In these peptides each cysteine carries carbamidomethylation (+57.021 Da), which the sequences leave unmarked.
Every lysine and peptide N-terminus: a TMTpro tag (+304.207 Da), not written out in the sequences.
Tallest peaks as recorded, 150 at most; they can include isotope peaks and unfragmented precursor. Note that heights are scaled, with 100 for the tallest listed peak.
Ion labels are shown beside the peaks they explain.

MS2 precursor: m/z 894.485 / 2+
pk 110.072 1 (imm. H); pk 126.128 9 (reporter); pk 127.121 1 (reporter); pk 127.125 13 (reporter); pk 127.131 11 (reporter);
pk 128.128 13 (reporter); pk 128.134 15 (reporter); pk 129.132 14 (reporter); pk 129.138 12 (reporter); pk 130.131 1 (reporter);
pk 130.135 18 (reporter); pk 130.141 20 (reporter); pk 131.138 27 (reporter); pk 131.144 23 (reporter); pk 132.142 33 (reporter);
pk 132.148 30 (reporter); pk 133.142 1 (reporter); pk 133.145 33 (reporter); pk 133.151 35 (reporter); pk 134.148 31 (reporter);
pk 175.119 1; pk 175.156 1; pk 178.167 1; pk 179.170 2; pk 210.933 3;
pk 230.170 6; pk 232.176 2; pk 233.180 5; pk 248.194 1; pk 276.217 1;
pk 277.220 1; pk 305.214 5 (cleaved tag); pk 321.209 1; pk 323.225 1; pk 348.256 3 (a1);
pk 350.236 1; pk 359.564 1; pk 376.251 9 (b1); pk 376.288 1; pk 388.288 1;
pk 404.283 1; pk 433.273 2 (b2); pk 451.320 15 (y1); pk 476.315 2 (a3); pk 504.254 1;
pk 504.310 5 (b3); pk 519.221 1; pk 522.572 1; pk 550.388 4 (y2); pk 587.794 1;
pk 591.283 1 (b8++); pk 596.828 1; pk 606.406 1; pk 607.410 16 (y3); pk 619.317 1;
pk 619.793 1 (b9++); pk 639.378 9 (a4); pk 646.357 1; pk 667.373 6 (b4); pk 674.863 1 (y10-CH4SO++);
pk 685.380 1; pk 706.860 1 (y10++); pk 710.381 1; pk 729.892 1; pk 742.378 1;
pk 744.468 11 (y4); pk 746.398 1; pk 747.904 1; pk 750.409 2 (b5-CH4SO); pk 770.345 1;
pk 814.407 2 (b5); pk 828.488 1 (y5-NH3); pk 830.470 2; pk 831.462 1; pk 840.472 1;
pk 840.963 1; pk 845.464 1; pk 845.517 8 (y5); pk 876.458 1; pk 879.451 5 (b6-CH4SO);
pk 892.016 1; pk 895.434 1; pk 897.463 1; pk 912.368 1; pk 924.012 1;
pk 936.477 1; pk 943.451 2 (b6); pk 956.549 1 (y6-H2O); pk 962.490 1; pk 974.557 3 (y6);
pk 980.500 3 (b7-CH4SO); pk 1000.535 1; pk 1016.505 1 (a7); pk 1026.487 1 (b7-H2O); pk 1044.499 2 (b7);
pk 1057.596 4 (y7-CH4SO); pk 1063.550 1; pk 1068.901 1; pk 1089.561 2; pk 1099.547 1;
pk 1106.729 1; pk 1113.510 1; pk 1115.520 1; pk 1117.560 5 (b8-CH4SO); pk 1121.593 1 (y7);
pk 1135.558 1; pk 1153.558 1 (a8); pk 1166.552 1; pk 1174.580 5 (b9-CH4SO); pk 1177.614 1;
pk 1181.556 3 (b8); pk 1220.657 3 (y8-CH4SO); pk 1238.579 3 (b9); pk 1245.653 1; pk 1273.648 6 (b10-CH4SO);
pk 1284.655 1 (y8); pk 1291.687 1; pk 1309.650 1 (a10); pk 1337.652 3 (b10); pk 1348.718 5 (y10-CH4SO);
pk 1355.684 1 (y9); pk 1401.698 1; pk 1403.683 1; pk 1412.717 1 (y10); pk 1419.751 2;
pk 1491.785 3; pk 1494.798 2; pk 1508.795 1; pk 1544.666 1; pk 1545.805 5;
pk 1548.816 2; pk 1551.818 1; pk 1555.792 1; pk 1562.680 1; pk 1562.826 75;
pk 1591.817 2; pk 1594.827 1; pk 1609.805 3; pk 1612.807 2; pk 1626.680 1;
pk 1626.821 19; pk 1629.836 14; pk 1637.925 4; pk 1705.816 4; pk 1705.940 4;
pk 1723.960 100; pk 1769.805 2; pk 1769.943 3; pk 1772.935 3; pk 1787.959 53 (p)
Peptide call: AGAYM[Oxidation]ETHGVK (confidence 0.99)
Mods: oxidation on M5
Formula: C66[13C]14H128N16[15N]4O23S
Backbone bonds with an ion: 10 of 10
Source protein: Thioredoxin reductase 1, cytoplasmic-like (LOC103050303, A0A9F2N489)
Species: Python bivittatus
Measured neutral mass: 1786.955 Da
Residues whose order the peaks leave open: none

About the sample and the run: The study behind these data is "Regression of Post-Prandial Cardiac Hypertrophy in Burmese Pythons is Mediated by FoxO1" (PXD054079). The specimen is from Python bivittatus. Sample conditions: material: heart ventricle tissue; mixed: pooled feeding timepoints (TMT multiplex). Protease for the digest: trypsin. The mass spectrometer was Q Exactive HF-X. Charge deconvolution was applied to those fragments whose charge was readable.